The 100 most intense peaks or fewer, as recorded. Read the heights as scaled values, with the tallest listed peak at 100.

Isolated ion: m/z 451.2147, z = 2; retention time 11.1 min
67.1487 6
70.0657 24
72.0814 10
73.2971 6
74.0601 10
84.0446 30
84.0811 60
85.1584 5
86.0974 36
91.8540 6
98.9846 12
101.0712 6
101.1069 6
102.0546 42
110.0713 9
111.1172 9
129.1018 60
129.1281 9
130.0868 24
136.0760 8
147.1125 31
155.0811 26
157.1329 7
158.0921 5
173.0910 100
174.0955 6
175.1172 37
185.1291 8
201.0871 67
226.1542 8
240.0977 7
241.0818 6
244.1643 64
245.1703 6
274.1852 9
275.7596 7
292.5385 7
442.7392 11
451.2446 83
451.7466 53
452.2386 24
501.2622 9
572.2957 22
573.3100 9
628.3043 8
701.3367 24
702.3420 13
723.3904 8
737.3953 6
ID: AEEAEQPK
Match probability: 0.99
PTMs: none | Theoretical neutral mass: 900.4189 Da | Explained intensity: 57% | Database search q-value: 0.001 | Protein: Actin-binding protein (ABP1, P15891) | Location: 402-409 | Species: Saccharomyces cerevisiae | Measured neutral mass: 900.415 Da | Order not shown by the fragments: A1-E2, E5-Q6
Peak assignments: 173.0910 [a2], 201.0871 [b2], 244.1643 [y2], 129.1018 [y1-H2O], 84.0811 [imm(K-NH3)], 102.0546 [imm(E)], 147.1125 [y1], 84.0446 [imm(E-H2O)], 70.0657 [imm(P)], 701.3367 [y6], 130.0868 [y1-NH3], 572.2957 [y5], 702.3420 [y6 13C], 501.2622 [y4], 226.1542 [y2-H2O], 245.1703 [y2 13C], 101.1069 [imm(K)], 174.0955 [a2 13C], 101.0712 [imm(Q)]

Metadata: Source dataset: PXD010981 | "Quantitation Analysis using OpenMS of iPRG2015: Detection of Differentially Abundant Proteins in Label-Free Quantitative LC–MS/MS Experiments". Species of origin: Saccharomyces cerevisiae. Conditions of this sample: strain: S288c (ATCC 204508); material: tryptic digest of whole cells with spiked-in protein digests; spike-in mixture: sample 1. Protease for the digest: trypsin. Fragment spectra were generated by HCD and measured on Q Exactive.